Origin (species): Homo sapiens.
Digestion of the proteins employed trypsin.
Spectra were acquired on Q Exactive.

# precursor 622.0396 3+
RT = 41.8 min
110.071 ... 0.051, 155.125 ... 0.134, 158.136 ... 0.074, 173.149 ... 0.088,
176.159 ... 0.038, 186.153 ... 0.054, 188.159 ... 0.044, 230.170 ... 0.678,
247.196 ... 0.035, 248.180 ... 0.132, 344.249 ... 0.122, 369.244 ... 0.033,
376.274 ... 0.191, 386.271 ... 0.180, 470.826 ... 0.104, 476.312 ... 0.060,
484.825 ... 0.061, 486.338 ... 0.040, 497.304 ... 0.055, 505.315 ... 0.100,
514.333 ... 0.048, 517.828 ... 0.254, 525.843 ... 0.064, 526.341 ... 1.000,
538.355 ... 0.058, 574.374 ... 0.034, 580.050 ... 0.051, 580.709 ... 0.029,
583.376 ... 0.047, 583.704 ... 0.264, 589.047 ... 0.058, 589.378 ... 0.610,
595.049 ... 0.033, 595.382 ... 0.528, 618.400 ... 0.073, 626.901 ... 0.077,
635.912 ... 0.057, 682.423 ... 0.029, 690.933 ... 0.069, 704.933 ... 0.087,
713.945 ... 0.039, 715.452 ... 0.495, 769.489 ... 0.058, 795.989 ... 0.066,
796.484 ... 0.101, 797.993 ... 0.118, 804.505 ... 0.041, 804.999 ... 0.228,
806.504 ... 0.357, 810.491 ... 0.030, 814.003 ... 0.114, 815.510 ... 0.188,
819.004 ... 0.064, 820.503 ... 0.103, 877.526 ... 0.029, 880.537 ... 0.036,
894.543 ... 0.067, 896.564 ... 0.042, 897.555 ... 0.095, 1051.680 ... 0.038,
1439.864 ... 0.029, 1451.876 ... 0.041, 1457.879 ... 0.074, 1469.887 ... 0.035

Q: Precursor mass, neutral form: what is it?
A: Neutral mass: 1863.097 Da; formula: (m/z − 1.00728) × 3.

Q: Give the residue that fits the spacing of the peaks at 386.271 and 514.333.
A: The difference is 128.062, which corresponds to glutamine (Q), residue mass 128.059.

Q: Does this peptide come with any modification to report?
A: Reportable modification: yes; a TMT 6/10/11-plex tag on the N-terminus, a TMT 6/10/11-plex tag on K4, phosphorylation on T5 and a TMT 6/10/11-plex tag on K9.

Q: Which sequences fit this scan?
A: [TMT6plex]-RQPK[TMT6plex]T[Phospho]PLEK[TMT6plex], confident

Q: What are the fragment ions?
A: 376.27 (y1), 505.32 (y2), 618.40 (y3), 715.45 (y4), 386.27 (b1), 514.33 (b2), 484.83 (b4^2+), 626.90 (y7-H3PO4^2+), 690.93 (y8-H3PO4^2+), 497.30 (b2-NH3), 476.31 (b4-NH3^2+), 1051.68 (b5-H3PO4), 526.34 (b5-H3PO4^2+), 486.34 (a2), 589.38 (parent-H3PO4^3+), 583.38 (internal QPK[TMT6plex]), 230.17 (whole tag)

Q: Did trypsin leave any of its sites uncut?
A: 2: after R1 and K4.

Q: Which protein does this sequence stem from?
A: Proliferation marker protein Ki-67 (MKI67, P46013), residues 1389 to 1397.